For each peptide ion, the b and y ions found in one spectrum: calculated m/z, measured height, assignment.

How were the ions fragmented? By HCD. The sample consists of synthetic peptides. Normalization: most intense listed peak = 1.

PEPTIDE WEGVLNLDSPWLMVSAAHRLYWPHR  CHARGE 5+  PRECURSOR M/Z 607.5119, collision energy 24
[316.13, 0.094] "b2"
[373.15, 0.076] "b3"
[472.22, 0.223] "b4"
[498.27, 0.073] "y12+++"
[514.28, 0.093] "y7++"
[541.95, 0.171] "y13+++"
[579.64, 0.101] "y14+++"
[585.30, 0.171] "b5"
[595.31, 0.087] "y4"
[618.33, 0.075] "y9++"
[641.67, 0.154] "y15+++"
[653.85, 0.086] "y10++"
[674.02, 1.000] "y16+++"
[697.37, 0.381] "y11++"
[699.35, 0.345] "b6"
[703.03, 0.437] "y17+++"
[741.37, 0.390] "y18+++"
[746.90, 0.270] "y12++"
[779.07, 0.091] "y19+++"
[812.42, 0.564] "y13++"
[812.43, 0.564] "b7"
[868.96, 0.286] "y14++"
[962.00, 0.111] "y15++"
[1010.53, 0.064] "y16++"

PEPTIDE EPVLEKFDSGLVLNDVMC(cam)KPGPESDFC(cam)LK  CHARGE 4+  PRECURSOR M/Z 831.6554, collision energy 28
[147.11, 0.107] "y1"
[227.10, 0.044] "b2"
[260.20, 0.088] "y2"
[326.17, 0.040] "b3"
[420.23, 0.064] "y3"
[567.30, 0.175] "y4"
[568.30, 0.056] "b5"
[575.27, 0.097] "y10++"
[608.32, 0.070] "b11++"
[639.31, 0.138] "y11++"
[657.85, 0.034] "b12++"
[682.32, 0.056] "y5"
[719.33, 0.202] "y12++"
[760.37, 0.045] "y20+++"
[769.35, 0.087] "y6"
[784.85, 0.436] "y13++"
[809.41, 0.040] "b22+++"
[834.38, 0.337] "y14++"
[843.46, 0.059] "b7"
[852.42, 0.039] "b23+++"
[891.90, 0.272] "y15++"
[948.92, 0.580] "y16++"
[958.49, 0.042] "b8"
[995.45, 0.085] "y8"
[1005.46, 0.361] "y17++"
[1045.52, 0.047] "b9"
[1052.47, 0.089] "y9"
[1054.99, 0.069] "y18++"
[1149.52, 1.000] "y10"
[1215.63, 0.108] "b11"
[1277.62, 0.090] "y11"
[1314.69, 0.088] "b12"
[1437.65, 0.048] "y12"

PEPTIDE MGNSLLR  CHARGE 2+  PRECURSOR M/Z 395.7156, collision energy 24
[175.12, 0.054] "y1"
[189.07, 0.142] "b2"
[244.66, 0.001] "y4++"
[288.20, 0.060] "y2"
[301.68, 0.008] "y5++"
[303.11, 0.038] "b3"
[330.20, 0.001] "y6++"
[390.14, 0.016] "b4"
[401.29, 0.074] "y3"
[488.32, 0.172] "y4"
[503.23, 0.004] "b5"
[602.36, 0.306] "y5"
[616.31, 0.001] "b6"
[659.38, 1.000] "y6"

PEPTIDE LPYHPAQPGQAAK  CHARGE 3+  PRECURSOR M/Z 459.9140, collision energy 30
[147.11, 0.156] "y1"
[211.14, 0.038] "b2"
[218.15, 0.102] "y2"
[286.16, 0.234] "y6++"
[289.19, 0.127] "y3"
[304.66, 0.009] "b5++"
[340.18, 0.024] "b6++"
[404.21, 0.039] "b7++"
[417.25, 0.020] "y4"
[434.24, 0.139] "y9++"
[474.27, 0.130] "y5"
[502.77, 0.304] "y10++"
[511.27, 0.124] "b4"
[545.28, 0.017] "b10++"
[571.32, 1.000] "y6"
[584.30, 0.091] "y11++"
[608.32, 0.013] "b5"
[632.83, 0.580] "y12++"
[679.36, 0.120] "b6"
[699.38, 0.055] "y7"
[770.42, 0.064] "y8"
[807.41, 0.051] "b7"
[867.47, 0.692] "y9"
[1004.53, 0.027] "y10"

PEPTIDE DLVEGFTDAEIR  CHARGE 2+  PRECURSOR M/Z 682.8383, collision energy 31
[175.12, 0.083] "y1"
[229.12, 1.000] "b2"
[288.20, 0.126] "y2"
[328.19, 0.202] "b3"
[352.68, 0.010] "y6++"
[417.25, 0.027] "y3"
[426.22, 0.007] "y7++"
[457.23, 0.026] "b4"
[488.28, 0.199] "y4"
[514.25, 0.013] "b5"
[519.25, 0.006] "y9++"
[568.78, 0.010] "y10++"
[603.31, 0.116] "y5"
[661.32, 0.009] "b6"
[704.36, 0.309] "y6"
[851.43, 0.192] "y7"
[908.45, 0.846] "y8"
[1037.49, 0.842] "y9"
[1136.56, 0.163] "y10"

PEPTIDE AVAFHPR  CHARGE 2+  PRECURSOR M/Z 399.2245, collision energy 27
[171.11, 0.349] "b2"
[175.12, 0.201] "y1"
[242.15, 0.120] "b3"
[272.17, 0.247] "y2"
[278.65, 0.081] "y4++"
[314.17, 0.389] "y5++"
[363.71, 0.111] "y6++"
[409.23, 0.284] "y3"
[556.30, 0.319] "y4"
[627.34, 1.000] "y5"

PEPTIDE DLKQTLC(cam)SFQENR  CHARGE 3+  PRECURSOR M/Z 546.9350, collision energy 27
[175.12, 0.179] "y1"
[229.12, 0.302] "b2"
[273.64, 0.065] "y4++"
[289.16, 0.198] "y2"
[293.66, 0.067] "b5++"
[347.17, 0.177] "y5++"
[350.21, 0.134] "b6++"
[357.21, 0.048] "b3"
[390.69, 0.073] "y6++"
[418.20, 0.493] "y3"
[430.22, 0.129] "b7++"
[470.70, 0.271] "y7++"
[485.27, 0.067] "b4"
[586.32, 0.726] "b5"
[693.33, 0.598] "y5"
[699.40, 0.522] "b6"
[705.84, 0.380] "y11++"
[780.36, 1.000] "y6"
[859.43, 0.091] "b7"
[940.39, 0.635] "y7"
[946.47, 0.125] "b8"

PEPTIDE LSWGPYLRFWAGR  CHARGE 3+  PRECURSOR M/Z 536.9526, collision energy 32
[175.12, 0.060] "y1"
[201.12, 0.151] "b2"
[232.14, 0.014] "y2"
[303.18, 0.024] "y3"
[387.20, 0.005] "b3"
[396.72, 0.013] "y6++"
[444.22, 0.007] "b4"
[453.26, 0.024] "y7++"
[489.26, 0.017] "y4"
[534.79, 0.027] "y8++"
[583.32, 0.413] "y9++"
[611.83, 0.945] "y10++"
[636.33, 0.036] "y5"
[704.87, 1.000] "y11++"
[748.38, 0.826] "y12++"

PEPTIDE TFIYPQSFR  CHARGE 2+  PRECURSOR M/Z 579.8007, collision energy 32
[175.12, 0.035] "y1"
[249.12, 0.808] "b2"
[317.67, 0.173] "y5++"
[322.19, 0.011] "y2"
[362.21, 0.207] "b3"
[399.20, 0.046] "y6++"
[409.22, 0.028] "y3"
[525.27, 0.010] "b4"
[537.28, 0.039] "y4"
[634.33, 1.000] "y5"
[797.39, 0.706] "y6"
[910.48, 0.684] "y7"
[1057.55, 0.015] "y8"

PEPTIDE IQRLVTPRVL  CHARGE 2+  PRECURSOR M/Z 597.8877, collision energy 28
[132.10, 0.089] "y1"
[231.17, 0.041] "y2"
[242.15, 0.095] "b2"
[398.25, 0.151] "b3"
[477.32, 0.071] "y8++"
[482.81, 0.491] "b8++"
[484.32, 0.143] "y4"
[511.34, 0.045] "b4"
[532.34, 0.192] "b9++"
[541.35, 1.000] "y9++"
[585.37, 0.137] "y5"
[610.40, 0.104] "b5"
[684.44, 0.096] "y6"
[711.45, 0.168] "b6"
[797.52, 0.202] "y7"